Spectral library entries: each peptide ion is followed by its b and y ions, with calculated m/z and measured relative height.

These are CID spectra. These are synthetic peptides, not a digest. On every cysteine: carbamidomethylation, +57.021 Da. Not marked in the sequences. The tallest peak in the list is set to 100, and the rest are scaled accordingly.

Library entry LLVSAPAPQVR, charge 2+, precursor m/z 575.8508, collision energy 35
227.175[5] b2
326.244[4] b3
369.716[1] y7(2+)
413.276[2] b4
462.767[9] y9(2+)
484.313[50] b5
499.299[5] y4
652.403[2] b7
667.389[100] y6
738.426[5] y7
825.458[13] y8
924.526[7] y9

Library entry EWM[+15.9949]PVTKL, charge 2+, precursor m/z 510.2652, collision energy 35
230.660[4] y4(2+)
260.197[44] y2
316.129[15] b2
352.704[9] y6(2+)
361.245[24] y3
444.718[100] b7(2+)
445.744[14] y7(2+)
460.313[4] y4
463.165[3] b3
557.366[82] y5
659.286[1] b5
704.401[7] y6
760.333[8] b6
888.428[6] b7

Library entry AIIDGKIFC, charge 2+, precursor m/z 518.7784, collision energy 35
179.048[9] y1
185.128[27] b2
298.213[16] b3
326.117[16] y2
413.239[11] b4
426.718[50] y7(2+)
439.201[2] y3
470.261[1] b5
483.260[4] y8(2+)
567.296[2] y4
598.356[3] b6
624.317[14] y5
711.440[16] b7
739.344[50] y6
852.428[100] y7
858.508[18] b8

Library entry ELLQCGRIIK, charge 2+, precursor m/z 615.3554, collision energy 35
243.134[24] b2
260.197[14] y2
356.218[9] b3
373.281[9] y3
373.721[9] y6(2+)
429.219[34] b7(2+)
437.750[21] y7(2+)
484.277[5] b4
485.761[38] b8(2+)
494.292[100] y8(2+)
529.382[7] y4
542.303[9] b9(2+)
550.834[73] y9(2+)
586.404[38] y5
644.307[4] b5
701.329[1] b6
746.434[80] y6
857.430[47] b7
874.493[54] y7
970.514[72] b8
987.577[27] y8
1083.598[88] b9
1100.661[8] y9

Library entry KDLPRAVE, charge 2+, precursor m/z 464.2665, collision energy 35
148.060[5] y1
227.637[2] b4(2+)
244.129[12] b2
247.129[2] y2
305.687[2] b5(2+)
318.166[2] y3
341.206[3] b6(2+)
342.706[3] y6(2+)
357.213[15] b3
390.740[33] b7(2+)
400.219[14] y7(2+)
454.266[10] b4
474.267[2] y4
571.320[54] y5
610.367[2] b5
681.404[2] b6
684.404[56] y6
780.473[7] b7
799.431[100] y7

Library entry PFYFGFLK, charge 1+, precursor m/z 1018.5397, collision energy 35
407.265[4] y3
408.192[12] b3
464.287[15] y4
555.260[13] b4
611.355[35] y5
612.282[15] b5
759.350[100] b6
774.419[38] y6
872.434[62] b7
921.487[8] y7

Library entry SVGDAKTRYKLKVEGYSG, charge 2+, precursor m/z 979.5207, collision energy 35
359.156[2] b4
489.754[2] b9(2+)
512.199[3] y5
553.801[3] b10(2+)
558.288[1] b6
610.343[5] b11(2+)
611.267[5] y6
650.356[2] y11(2+)
659.336[3] b7
674.391[6] b12(2+)
700.880[2] y12(2+)
723.925[25] b13(2+)
739.362[21] y7
764.928[6] y13(2+)
788.446[68] b14(2+)
800.446[65] y14(2+)
815.437[8] b8
816.957[14] b15(2+)
852.446[17] y8
857.960[3] y15(2+)
886.471[19] y16(2+)
898.489[100] b16(2+)
936.005[4] y17(2+)
942.005[60] b17(2+)
1106.595[27] b10
1143.604[5] y10
1219.679[22] b11
1299.706[5] y11
1347.774[30] b12
1400.753[8] y12
1446.843[15] b13
1528.848[2] y13
1575.885[2] b14

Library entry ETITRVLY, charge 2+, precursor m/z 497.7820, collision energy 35
182.081[100] y1
231.098[4] b2
295.165[33] y2
326.195[6] y5(2+)
350.703[2] b6(2+)
382.737[8] y6(2+)
394.234[4] y3
407.245[29] b7(2+)
433.261[2] y7(2+)
445.229[2] b4
550.335[13] y4
601.330[4] b5
651.382[15] y5
700.399[13] b6
764.466[12] y6
813.483[56] b7

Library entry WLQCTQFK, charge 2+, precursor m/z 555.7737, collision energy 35
294.181[10] y2
300.171[22] b2
406.192[8] y6(2+)
422.240[4] y3
428.229[9] b3
462.734[2] y7(2+)
523.287[8] y4
588.260[2] b4
683.318[31] y5
689.308[2] b5
811.377[100] y6
817.366[4] b6
924.461[9] y7
964.435[5] b7

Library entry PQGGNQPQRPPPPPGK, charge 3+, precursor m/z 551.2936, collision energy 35
226.119[7] b2
283.140[1] b3
301.187[3] y3
398.240[3] y4
423.253[1] y8(2+)
482.241[6] b9(2+)
495.293[4] y5
530.768[4] b10(2+)
535.809[8] y10(2+)
579.294[4] b11(2+)
582.263[2] b6
592.345[1] y6
627.821[6] b12(2+)
656.860[2] y12(2+)
676.347[7] b13(2+)
679.316[2] b7
685.370[6] y13(2+)
689.398[9] y7
713.881[100] y14(2+)
724.873[1] b14(2+)
753.384[7] b15(2+)
777.910[20] y15(2+)
963.476[1] b9
1070.611[1] y10

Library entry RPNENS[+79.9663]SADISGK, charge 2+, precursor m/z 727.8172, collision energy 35
254.161[82] b2
291.166[41] y3
295.661[2] y6(2+)
339.177[1] y7(2+)
368.204[4] b3
404.250[80] y4
468.682[5] b8(2+)
497.247[19] b4
519.277[18] y5
526.196[8] b9(2+)
544.219[1] y10(2+)
582.738[3] b10(2+)
590.314[39] y6
611.290[14] b5
626.254[3] b11(2+)
649.767[28] y12(2+)
654.764[28] b12(2+)
677.346[11] y7
936.357[11] b8
958.388[8] y9
1051.384[32] b9
1087.430[5] y10
1164.468[20] b10
1201.473[100] y11
1251.500[6] b11
1298.526[1] y12
1308.522[7] b12